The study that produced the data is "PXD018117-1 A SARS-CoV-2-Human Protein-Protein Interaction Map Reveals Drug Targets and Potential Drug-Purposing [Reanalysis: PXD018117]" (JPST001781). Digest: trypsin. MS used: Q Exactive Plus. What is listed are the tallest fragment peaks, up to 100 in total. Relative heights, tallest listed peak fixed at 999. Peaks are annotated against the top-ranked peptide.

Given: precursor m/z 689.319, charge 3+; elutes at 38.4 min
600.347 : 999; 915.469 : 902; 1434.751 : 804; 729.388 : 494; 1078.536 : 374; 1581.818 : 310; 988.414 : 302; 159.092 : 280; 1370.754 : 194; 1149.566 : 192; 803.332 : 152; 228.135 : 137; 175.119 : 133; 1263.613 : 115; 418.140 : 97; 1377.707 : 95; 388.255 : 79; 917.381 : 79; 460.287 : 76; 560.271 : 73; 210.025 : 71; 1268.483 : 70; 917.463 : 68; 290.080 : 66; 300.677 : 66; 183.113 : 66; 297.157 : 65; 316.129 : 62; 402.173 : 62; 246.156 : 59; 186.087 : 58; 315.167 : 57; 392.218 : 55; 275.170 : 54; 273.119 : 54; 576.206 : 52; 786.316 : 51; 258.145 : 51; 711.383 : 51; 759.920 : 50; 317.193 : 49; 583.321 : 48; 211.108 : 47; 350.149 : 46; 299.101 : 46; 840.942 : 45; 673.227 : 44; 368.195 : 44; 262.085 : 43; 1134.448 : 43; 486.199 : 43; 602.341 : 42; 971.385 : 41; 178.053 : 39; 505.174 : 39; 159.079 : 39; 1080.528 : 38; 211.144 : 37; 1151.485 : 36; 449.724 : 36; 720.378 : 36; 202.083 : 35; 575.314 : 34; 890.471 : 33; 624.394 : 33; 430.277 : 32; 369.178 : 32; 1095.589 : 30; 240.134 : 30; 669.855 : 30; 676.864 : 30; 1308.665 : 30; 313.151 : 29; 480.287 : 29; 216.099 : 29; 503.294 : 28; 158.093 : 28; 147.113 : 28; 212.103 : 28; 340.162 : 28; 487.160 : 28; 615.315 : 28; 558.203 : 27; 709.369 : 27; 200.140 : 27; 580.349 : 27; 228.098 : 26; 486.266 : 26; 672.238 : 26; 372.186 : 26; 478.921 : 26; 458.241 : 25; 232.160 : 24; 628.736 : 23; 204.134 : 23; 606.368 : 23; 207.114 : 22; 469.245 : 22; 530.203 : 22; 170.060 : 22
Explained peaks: y1+ (175.119), y4+ (503.294), y5+ (600.347), y5++ (300.677), y6+ (729.388), y7+ (915.469), y7++ (458.241), y8+ (1078.536), y9+ (1149.566), y10+ (1263.613), b2+ (290.080), b3+ (418.140), b4+ (505.174), b5+ (576.206), b7+ (803.332), b8+ (917.381), b9+ (988.414), b10+ (1151.485), y1-NH3+ (158.093), y4-NH3+ (486.266), y5-NH3+ (583.321), y6-H2O+ (711.383), y7-NH3++ (449.724), b4-H2O+ (487.160), b5-H2O+ (558.203), b6-H2O+ (672.238), b6-NH3+ (673.227), b7-NH3+ (786.316), b9-NH3+ (971.385), b10-NH3+ (1134.448), a2+ (262.085), internal AN (186.087), internal NI-CO (200.140), internal PN (212.103), internal QS (216.099), internal NI (228.135), internal SAN (273.119), internal PNT (313.151), internal WE (316.129), internal YW (350.149), immonium W (159.092)
Sequence: C[Carbamidomethyl]EQSANINAYWEPNTLR (confidence 0.50) / C[Carbamidomethyl]EQSANLNAYWEPNTLR (confidence 0.50)
Mass alone cannot separate the I and L versions.
Measured neutral mass: 2064.935 Da